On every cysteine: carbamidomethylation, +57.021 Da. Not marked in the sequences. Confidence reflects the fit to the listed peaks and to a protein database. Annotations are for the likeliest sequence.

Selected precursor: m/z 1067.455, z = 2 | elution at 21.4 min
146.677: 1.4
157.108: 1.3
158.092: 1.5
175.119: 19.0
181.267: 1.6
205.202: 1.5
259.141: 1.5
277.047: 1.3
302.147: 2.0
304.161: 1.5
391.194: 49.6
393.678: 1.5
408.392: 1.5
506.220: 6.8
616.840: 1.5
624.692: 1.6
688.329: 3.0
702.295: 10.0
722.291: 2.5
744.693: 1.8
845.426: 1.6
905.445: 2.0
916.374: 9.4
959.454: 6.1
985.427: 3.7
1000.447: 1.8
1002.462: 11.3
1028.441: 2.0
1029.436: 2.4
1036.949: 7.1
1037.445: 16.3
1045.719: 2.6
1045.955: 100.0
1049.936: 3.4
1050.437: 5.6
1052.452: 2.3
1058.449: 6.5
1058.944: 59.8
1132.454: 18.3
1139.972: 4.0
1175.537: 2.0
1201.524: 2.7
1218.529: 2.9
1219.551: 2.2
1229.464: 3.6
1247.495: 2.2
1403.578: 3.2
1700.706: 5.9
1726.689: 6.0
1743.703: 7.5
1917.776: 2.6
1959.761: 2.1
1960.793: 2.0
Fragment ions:
175.119: y1 +R
304.161: y2 +E
391.194: y3 +S
506.220: y4 +D
722.291: y6 +SE
916.374: y8 +GH
1132.454: y10 +SE
1247.495: y11 +D
1403.578: y12 +R
702.295: y12++
302.147: b3 +GSR[Deamidated]
1002.462: b9
1218.529: b11 +SE
1743.703: b16
1959.761: b18 +SE
157.108: y1-H2O
158.092: y1-NH3
1229.464: y11-H2O
985.427: b9-NH3
1201.524: b11-NH3
1726.689: b16-NH3
1058.449: precursor-H2O++
1058.944: precursor-NH3++
Leading candidate: GSR[Deamidated]VSQDRDSEGHSEDSER - leaning

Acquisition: Organism of origin: Homo sapiens. Experimental condition: material: reconstructed human epidermis; treatment: phthalic anhydride (13C). Digest: trypsin. Data acquired on Q Exactive HF.